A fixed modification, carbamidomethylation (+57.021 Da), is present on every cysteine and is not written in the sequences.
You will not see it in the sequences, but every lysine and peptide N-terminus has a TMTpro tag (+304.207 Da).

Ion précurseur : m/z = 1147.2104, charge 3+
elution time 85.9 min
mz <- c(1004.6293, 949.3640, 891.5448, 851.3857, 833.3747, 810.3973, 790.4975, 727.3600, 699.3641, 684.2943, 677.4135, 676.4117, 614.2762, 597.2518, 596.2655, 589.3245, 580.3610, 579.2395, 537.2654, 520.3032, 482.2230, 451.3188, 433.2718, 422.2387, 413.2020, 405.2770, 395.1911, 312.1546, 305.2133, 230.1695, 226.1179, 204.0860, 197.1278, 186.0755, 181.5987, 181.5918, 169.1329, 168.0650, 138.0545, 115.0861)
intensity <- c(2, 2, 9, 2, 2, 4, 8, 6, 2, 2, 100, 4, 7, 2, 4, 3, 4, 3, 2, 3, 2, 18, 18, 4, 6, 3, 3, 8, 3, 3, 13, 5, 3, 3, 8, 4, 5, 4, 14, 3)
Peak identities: y1 (451.3188), y2 (580.3610), y3 (677.4135), y4 (790.4975), y5 (891.5448), y6 (1004.6293), b1 (433.2718), b2 (520.3032), b5 (949.3640), b3-H3PO4 (589.3245), b5-H3PO4 (851.3857), a1 (405.2770), PV-CO internal (169.1329), PV internal (197.1278), PQ internal (226.1179), PVD internal (312.1546), PVDT internal (413.2020), PQPV internal (422.2387), PQPVD internal (537.2654), PVDTSN internal (614.2762), tag ion (305.2133)
Potential peptides:
1. QSS[Phospho]M[Oxidation]DSEGNFNPQPVDTSNITIPEK	more likely than not
Measured neutral mass: 3438.609 Da

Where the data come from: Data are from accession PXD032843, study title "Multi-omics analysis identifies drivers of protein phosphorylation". Material from Mus musculus was analysed. The protease used was trypsin. Precursors were fragmented using HCD.